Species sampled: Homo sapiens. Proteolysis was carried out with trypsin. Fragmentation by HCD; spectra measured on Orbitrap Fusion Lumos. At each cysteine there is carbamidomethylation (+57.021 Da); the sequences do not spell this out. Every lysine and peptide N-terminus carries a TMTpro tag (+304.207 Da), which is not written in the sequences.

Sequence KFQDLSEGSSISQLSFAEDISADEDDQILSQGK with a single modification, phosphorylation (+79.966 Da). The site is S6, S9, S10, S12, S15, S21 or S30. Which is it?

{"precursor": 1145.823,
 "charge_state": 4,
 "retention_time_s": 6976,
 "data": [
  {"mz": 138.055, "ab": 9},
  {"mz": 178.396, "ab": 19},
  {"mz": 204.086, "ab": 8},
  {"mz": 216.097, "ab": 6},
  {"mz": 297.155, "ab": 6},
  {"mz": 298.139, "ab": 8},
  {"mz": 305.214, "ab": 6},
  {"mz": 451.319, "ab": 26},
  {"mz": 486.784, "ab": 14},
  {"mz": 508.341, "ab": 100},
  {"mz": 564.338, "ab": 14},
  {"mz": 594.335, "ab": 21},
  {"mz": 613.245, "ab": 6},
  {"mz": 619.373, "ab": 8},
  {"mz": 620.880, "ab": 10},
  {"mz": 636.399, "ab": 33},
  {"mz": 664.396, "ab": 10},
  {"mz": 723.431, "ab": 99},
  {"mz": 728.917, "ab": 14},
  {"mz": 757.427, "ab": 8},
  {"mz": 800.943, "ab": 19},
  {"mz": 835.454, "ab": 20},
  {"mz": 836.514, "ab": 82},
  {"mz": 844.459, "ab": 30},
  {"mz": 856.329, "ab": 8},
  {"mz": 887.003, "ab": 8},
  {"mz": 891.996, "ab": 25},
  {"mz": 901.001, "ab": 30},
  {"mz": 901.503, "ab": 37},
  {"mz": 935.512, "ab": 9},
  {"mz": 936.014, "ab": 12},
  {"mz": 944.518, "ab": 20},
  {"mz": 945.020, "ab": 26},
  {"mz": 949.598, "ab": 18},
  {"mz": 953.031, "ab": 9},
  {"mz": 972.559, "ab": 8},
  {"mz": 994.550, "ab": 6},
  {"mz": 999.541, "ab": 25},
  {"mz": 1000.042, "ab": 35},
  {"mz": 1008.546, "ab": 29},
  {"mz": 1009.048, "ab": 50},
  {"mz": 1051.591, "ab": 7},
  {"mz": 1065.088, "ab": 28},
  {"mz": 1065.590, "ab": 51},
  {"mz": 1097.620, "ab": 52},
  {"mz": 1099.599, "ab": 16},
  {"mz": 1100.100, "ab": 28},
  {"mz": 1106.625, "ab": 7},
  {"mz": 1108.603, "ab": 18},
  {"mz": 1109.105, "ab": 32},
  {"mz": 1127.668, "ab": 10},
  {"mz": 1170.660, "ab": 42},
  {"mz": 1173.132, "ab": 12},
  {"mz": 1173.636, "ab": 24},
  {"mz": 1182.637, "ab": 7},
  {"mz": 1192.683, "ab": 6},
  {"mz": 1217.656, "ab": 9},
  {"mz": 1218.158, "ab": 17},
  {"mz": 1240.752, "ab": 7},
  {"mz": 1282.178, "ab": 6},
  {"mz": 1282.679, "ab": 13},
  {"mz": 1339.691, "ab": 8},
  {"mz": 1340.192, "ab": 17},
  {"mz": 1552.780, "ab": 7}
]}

Judged by b15++ at 1108.603, b17++ at 1217.656 and b19++ at 1339.691, the fit is to S21 and not to S15. Evidence: b12++ at 944.518, b13++ at 1008.546 and b14++ at 1065.088. Fits S21. Does not fit S12. Looking at y4+ at 723.431, y5+ at 836.514 and y6+ at 949.598, the match is with S21, not with S30. The location is S21: KFQDLSEGSSISQLSFAEDIS(+79.97)ADEDDQILSQGK.

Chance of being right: 98%
Explained peaks: 216.097 = int SQ, 305.214 = intact tag, 451.319 = y1+, 508.341 = y2+, 564.338 = b4++, 619.373 = y3-NH3+, 620.880 = b5++, 636.399 = y3+, 664.396 = b6++, 723.431 = y4+, 728.917 = b7++, 757.427 = b8++, 800.943 = b9++, 835.454 = b10-H2O++, 836.514 = y5+, 844.459 = b10++, 891.996 = b11-H2O++, 901.001 = b11++, 901.503 = b11++ isotope, 935.512 = b12-H2O++, 936.014 = b12-H2O++ isotope, 944.518 = b12++, 945.020 = b12++ isotope, 949.598 = y6+, 999.541 = b13-H2O++, 1000.042 = b13-NH3++, 1008.546 = b13++, 1009.048 = b13++ isotope, 1065.088 = b14++, 1065.590 = b14++ isotope, 1099.599 = b15-H2O++, 1100.100 = b15-NH3++, 1108.603 = b15++, 1109.105 = b15++ isotope, 1127.668 = b4+, 1173.132 = b16-H2O++, 1173.636 = b16-NH3++, 1192.683 = y8+, 1217.656 = b17++, 1218.158 = b17++ isotope, 1240.752 = b5+, 1282.178 = b18++, 1282.679 = b18++ isotope, 1339.691 = b19++, 1340.192 = b19++ isotope